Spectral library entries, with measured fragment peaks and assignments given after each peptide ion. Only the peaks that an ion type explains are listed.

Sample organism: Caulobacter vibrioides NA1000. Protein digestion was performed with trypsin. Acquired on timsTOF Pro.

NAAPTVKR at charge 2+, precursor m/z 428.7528
(257.124 5) b3
(300.690 6) y5 2+
(402.281 6) y3
(420.243 3) precursor-NH3 2+
(503.327 11) y4
(582.372 4) y5-H2O
(583.354 15) y5-NH3
(600.383 100) y5
(654.398 6) y6-NH3
(671.421 28) y6
(742.451 8) y7
(856.503 9) precursor
Assignment confidence: confident, 99%